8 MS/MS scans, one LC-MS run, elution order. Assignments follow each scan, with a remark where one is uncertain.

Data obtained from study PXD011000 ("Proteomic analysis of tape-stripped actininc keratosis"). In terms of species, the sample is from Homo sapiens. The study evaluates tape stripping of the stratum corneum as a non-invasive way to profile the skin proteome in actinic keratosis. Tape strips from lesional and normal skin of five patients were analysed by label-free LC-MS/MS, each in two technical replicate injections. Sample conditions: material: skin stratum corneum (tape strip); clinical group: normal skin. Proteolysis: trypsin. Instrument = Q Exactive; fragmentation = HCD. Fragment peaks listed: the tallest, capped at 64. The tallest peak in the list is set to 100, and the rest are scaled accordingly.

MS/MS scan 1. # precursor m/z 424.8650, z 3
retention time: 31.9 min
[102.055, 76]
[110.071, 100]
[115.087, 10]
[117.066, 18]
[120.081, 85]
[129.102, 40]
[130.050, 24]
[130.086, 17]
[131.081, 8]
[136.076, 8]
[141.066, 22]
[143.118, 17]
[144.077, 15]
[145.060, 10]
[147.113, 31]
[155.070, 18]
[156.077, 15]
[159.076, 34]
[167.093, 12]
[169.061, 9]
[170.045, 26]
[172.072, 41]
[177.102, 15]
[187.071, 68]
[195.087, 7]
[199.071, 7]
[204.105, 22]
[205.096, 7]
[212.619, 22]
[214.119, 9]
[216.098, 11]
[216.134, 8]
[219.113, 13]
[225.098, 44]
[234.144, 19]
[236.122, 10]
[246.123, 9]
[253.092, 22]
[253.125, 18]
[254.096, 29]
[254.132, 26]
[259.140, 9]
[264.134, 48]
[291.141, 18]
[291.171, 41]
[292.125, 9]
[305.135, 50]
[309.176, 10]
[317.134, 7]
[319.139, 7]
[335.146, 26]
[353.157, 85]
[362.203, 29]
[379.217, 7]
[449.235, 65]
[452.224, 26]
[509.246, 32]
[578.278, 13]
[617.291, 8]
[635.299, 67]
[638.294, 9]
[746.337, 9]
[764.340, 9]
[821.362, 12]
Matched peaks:
147.113 y1+ +K
234.144 y2+ +S
362.203 y4+ +AG
449.235 y5+ +S
578.278 y6+ +E
635.299 y7+ +G
764.340 y8+ +Q[Deamidated]
821.362 y9+ +G
225.098 b2+ +HS
353.157 b3+ +Q
452.224 b4+ +V
509.246 b5+ +G
638.294 b6+ +Q[Deamidated]
129.102 y1-H2O+
130.086 y1-NH3+
216.134 y2-H2O+
617.291 y7-H2O+
746.337 y8-H2O+
335.146 b3-H2O+
246.123 b5-H2O++
117.066 int. GS-CO
131.081 int. SA-CO
141.066 int. SA-H2O
145.060 int. GS
159.076 int. SA
187.071 int. GQ[Deamidated]
216.098 int. SQ
102.055 immonium E
110.071 immonium H
First choice: HSQVGQ[Deamidated]GESAGSK
How sure: secure, 99%
Alternatives: none found

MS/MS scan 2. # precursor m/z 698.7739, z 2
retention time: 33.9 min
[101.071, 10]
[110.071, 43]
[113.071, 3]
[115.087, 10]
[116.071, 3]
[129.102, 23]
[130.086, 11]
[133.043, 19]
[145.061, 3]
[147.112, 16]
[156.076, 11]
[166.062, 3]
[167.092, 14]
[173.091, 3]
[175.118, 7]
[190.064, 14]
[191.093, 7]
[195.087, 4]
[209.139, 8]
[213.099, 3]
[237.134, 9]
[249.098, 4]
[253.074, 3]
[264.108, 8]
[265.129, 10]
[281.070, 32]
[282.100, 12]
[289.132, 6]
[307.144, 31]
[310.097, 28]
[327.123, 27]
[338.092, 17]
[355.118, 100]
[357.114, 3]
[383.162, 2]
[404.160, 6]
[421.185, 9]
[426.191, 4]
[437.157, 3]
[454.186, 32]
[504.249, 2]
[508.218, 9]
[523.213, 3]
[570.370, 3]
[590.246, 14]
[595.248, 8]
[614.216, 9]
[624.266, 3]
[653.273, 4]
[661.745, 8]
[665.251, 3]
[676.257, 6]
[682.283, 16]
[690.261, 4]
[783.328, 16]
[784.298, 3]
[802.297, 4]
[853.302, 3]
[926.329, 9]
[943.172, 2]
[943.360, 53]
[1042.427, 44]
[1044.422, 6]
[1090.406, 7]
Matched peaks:
147.112 y1+ +K
307.144 y2+ +C[Carbamidomethyl]
421.185 y3+ +N
508.218 y4+ +S
595.248 y5+ +S
682.283 y6+ +S
783.328 y7+ +T
943.360 y8+ +C[Carbamidomethyl]
1042.427 y9+ +V
590.246 y10++ +H
355.118 b2+ +[Carbamidomethyl]-C[Carbamidomethyl]H
454.186 b3+ +V
614.216 b4+ +C[Carbamidomethyl]
802.297 b6+ +TS
1090.406 b9+ +SSN
129.102 y1-H2O+
130.086 y1-NH3+
289.132 y2-H2O+
404.160 y3-NH3+
665.251 y6-NH3+
383.162 y7-H2O++
926.329 y8-NH3+
190.064 a1+
327.123 a2+
426.191 a3+
690.261 precursor-NH3++
209.139 int. HV-CO
237.134 int. HV
110.071 immonium H
133.043 immonium C(cam)
First choice: [Carbamidomethyl]-C[Carbamidomethyl]HVC[Carbamidomethyl]TSSSNC[Carbamidomethyl]K
How sure: probable, 85%
Alternatives: none found

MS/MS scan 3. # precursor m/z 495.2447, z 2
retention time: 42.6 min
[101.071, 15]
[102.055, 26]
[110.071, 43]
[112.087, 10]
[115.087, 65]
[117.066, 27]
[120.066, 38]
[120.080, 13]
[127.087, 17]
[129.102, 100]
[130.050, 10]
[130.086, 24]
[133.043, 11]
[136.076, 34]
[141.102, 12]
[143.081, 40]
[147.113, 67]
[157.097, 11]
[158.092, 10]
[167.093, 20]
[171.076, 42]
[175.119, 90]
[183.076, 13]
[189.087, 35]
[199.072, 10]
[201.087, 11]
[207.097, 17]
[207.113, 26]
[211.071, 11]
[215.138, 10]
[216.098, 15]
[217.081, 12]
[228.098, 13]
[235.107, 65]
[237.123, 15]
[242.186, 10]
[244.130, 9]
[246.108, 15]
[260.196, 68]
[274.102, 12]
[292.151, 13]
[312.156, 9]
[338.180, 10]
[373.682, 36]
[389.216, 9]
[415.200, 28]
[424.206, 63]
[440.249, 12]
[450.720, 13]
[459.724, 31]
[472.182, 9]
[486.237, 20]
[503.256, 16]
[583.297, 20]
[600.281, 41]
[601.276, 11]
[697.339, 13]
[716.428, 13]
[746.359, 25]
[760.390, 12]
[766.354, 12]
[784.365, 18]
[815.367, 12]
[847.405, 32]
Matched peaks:
175.119 y1+ +R
389.216 y3+ +VD
583.297 y4+ +H[Carbamidomethyl]
292.151 y4++
746.359 y5+ +Y
373.682 y5++
847.405 y6+ +T
424.206 y6++
459.724 y7++ +A
143.081 b2+ +AA
244.130 b3+ +T
601.276 b5+ +YH[Carbamidomethyl]
815.367 b7+ +VD
158.092 y1-NH3+
415.200 y6-H2O++
450.720 y7-H2O++
115.087 a2+
486.237 precursor-H2O++
110.071 immonium H
112.087 immonium R-NH3
136.076 immonium Y
First choice: AATYH[Carbamidomethyl]VDR
How sure: probable, 90%
Alternatives: none found

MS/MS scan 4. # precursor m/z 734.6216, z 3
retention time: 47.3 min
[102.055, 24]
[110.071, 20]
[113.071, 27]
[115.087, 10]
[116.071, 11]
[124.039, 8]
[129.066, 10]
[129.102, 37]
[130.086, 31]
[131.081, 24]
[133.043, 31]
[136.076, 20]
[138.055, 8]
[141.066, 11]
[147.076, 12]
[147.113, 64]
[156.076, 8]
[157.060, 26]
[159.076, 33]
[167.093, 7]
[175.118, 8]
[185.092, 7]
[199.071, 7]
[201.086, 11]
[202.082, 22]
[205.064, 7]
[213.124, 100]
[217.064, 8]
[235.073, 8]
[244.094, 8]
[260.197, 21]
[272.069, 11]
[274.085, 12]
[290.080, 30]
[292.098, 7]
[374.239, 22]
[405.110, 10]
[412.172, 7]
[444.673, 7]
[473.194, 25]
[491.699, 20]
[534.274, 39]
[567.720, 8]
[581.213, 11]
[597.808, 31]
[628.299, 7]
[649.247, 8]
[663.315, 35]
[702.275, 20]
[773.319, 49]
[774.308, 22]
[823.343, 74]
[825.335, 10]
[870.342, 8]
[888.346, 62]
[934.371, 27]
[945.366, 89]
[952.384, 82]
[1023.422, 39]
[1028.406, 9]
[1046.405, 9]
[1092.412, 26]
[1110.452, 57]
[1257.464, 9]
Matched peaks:
147.113 y1+ +K
260.197 y2+ +I
374.239 y3+ +N
534.274 y4+ +C[Carbamidomethyl]
663.315 y5+ +E
823.343 y6+ +C[Carbamidomethyl]
412.172 y6++
952.384 y7+ +E
1023.422 y8+ +A
1110.452 y9+ +S
202.082 b2+ +[Carbamidomethyl]-GS
702.275 b7+
773.319 b8+ +A
888.346 b9+ +D
444.673 b9++
945.366 b10+ +G
473.194 b10++
1092.412 b11+ +M[Oxidation]
129.102 y1-H2O+
130.086 y1-NH3+
934.371 y7-H2O+
649.247 y11-NH3++
870.342 b9-H2O+
1028.406 b11-CH4SO+
581.213 b12-H2O++
129.066 int. GA
131.081 int. SA-CO
141.066 int. SA-H2O
159.076 int. SA
201.086 int. AE
205.064 int. GM[Oxidation]
217.064 int. M[Oxidation]S-H2O
235.073 int. M[Oxidation]S
244.094 int. GAD
272.069 int. EC[Carbamidomethyl]-H2O
274.085 int. GM[Oxidation]S-H2O
290.080 int. EC[Carbamidomethyl]
292.098 int. GM[Oxidation]S
102.055 immonium E
133.043 immonium C(cam)
First choice: [Carbamidomethyl]-GSDRDGGADGM[Oxidation]SAEC[Carbamidomethyl]EC[Carbamidomethyl]NIK
How sure: favoured, 70%
Alternatives: none found

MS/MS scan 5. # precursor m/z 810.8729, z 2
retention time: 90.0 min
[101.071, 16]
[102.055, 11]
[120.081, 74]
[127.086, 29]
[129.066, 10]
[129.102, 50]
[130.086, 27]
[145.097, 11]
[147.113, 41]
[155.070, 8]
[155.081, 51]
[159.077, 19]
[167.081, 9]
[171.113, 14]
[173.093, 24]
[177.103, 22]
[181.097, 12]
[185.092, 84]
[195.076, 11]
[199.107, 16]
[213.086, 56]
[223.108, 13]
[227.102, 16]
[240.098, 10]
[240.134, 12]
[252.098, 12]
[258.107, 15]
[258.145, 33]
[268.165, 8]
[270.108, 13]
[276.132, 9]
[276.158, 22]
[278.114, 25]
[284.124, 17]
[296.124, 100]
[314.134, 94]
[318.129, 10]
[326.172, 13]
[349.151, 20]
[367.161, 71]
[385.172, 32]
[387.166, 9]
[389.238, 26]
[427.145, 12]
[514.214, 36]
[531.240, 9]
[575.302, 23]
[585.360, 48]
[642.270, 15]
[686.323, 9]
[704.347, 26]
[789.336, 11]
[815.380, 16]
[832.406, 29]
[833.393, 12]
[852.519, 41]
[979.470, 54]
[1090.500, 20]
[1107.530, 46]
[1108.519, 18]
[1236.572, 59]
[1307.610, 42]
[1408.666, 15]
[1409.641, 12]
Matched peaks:
147.113 y1+ +K
276.158 y2+ +E
389.238 y3+ +L
575.302 y4+ +E[Carbamidomethyl]
704.347 y5+ +E
832.406 y6+ +Q
979.470 y7+ +F
1107.530 y8+ +Q
1236.572 y9+ +E
1307.610 y10+ +A
1408.666 y11+ +T
213.086 b2+ +DP
314.134 b3+ +T
385.172 b4+ +A
514.214 b5+ +E
642.270 b6+ +Q
789.336 b7+ +F
129.102 y1-H2O+
130.086 y1-NH3+
258.145 y2-H2O+
815.380 y6-NH3+
1090.500 y8-NH3+
195.076 b2-H2O+
296.124 b3-H2O+
367.161 b4-H2O+
185.092 a2+
145.097 int. TA-CO
155.081 int. TA-H2O
171.113 int. PT-CO
173.093 int. TA
181.097 int. PT-H2O
199.107 int. PT
240.098 int. EQ-H2O
258.107 int. EQ
276.132 int. QF
101.071 immonium Q
102.055 immonium E
120.081 immonium F
First choice: DPTAEQFQEE[Carbamidomethyl]LEK
How sure: favoured, 70%
Alternatives: none found

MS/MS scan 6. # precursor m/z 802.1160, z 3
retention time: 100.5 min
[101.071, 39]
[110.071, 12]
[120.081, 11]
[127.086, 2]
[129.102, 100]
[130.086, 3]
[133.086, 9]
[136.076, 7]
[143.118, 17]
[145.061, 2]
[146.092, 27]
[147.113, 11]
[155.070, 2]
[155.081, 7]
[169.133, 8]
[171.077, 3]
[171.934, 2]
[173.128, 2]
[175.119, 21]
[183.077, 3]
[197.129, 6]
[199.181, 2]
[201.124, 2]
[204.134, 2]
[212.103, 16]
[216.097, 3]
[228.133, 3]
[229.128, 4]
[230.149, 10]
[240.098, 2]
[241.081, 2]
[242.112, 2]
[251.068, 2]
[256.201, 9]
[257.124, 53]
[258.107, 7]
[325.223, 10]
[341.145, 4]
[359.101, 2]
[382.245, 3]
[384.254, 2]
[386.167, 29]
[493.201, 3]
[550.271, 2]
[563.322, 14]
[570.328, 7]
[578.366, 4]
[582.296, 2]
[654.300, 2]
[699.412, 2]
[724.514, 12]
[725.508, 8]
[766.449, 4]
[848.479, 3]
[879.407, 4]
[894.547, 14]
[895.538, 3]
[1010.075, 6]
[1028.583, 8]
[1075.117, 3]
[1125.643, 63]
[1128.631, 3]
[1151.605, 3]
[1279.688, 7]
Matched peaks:
175.119 y1+ +R
724.514 y6+
1028.583 y9+ +GSC[Carbamidomethyl]
1125.643 y10+ +P
563.322 y10++
1010.075 y19++
257.124 b2+ +[Carbamidomethyl]-AQ
386.167 b3+ +E
582.296 b5+ +PV
1151.605 b11+
1279.688 b12+ +K
384.254 y3-NH3+
240.098 b2-NH3+
101.071 a1+
229.128 a2+
127.086 int. GP-CO
145.061 int. GS
155.081 int. GP
169.133 int. PV-CO
197.129 int. PV
230.149 int. TK
242.112 int. PGS
258.107 int. QE
325.223 int. PVK
382.245 int. PVKG
578.366 int. PVKGPV
First choice: [Carbamidomethyl]-AQEPVKGPVSTKPGSC[Carbamidomethyl]PIILIR
How sure: outside chance, 30%
Alternatives: none found

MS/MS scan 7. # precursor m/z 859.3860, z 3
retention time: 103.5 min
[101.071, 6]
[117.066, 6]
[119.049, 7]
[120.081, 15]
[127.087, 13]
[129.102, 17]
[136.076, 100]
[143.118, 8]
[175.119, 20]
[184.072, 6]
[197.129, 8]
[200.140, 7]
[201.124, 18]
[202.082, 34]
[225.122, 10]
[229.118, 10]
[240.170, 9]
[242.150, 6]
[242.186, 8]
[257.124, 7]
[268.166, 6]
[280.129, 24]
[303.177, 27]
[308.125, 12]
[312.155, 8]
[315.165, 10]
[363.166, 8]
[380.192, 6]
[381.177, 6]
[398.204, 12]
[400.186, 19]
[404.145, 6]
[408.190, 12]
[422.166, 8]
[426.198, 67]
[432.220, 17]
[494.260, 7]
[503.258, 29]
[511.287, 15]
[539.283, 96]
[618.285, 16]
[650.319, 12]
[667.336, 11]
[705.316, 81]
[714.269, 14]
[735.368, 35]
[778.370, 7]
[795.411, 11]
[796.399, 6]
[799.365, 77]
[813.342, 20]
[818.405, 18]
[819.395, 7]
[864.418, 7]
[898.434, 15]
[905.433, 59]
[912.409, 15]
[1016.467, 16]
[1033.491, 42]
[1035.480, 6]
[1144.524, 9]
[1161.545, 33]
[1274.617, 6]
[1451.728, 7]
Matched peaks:
799.365 y7+
400.186 y7++
898.434 y8+ +V
308.125 b2+ +[Carbamidomethyl]-SY
422.166 b4+ +GG
714.269 b6+ +YE
813.342 b7+ +V
912.409 b8+ +V
129.102 y1-H2O+
735.368 y7-CH4SO+
117.066 a1+
280.129 a2+
184.072 int. GGS-H2O
202.082 int. GGS
136.076 immonium Y
First choice: [Carbamidomethyl]-SYGGYEVVGGSSDSYLVPGM[Oxidation]TYSK
How sure: outside chance, 25%
Alternatives: none found

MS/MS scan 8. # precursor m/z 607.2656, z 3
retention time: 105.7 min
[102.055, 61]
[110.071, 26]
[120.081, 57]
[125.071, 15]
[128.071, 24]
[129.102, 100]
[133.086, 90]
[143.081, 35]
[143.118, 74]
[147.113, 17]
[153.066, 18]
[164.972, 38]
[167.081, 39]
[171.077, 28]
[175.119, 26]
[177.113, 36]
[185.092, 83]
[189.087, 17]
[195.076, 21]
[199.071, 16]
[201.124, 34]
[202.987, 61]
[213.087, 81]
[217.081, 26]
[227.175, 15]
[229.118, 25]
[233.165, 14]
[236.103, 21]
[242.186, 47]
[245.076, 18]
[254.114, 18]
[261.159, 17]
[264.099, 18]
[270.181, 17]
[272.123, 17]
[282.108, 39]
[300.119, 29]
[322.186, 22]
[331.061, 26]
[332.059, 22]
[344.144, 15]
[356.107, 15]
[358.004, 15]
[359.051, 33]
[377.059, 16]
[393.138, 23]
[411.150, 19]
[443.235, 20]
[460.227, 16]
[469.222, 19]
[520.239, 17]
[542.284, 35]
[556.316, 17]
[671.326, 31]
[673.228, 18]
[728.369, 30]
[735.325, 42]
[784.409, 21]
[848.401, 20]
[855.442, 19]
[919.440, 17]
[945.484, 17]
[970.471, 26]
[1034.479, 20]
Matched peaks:
175.119 y1+ +R
322.186 y2+ +F
469.222 y3+ +M[Oxidation]
735.325 y5+ +EH
848.401 y6+ +L
919.440 y7+ +A
460.227 y7++
1034.479 y8+ +D
213.087 b2+ +[Delta:H(2)C(2)]-EG
300.119 b3+ +S
673.228 b6+ +EED
542.284 y4-CH4SO+
671.326 y5-CH4SO+
784.409 y6-CH4SO+
855.442 y7-CH4SO+
970.471 y8-CH4SO+
195.076 b2-H2O+
282.108 b3-H2O+
411.150 b4-H2O+
128.071 a1+
185.092 a2+
272.123 a3+
344.144 int. DLD
102.055 immonium E
110.071 immonium H
120.081 immonium F
First choice: [Delta:H(2)C(2)]-EGSEEDLDALEHM[Oxidation]FR
How sure: probable, 85%
Alternatives: none found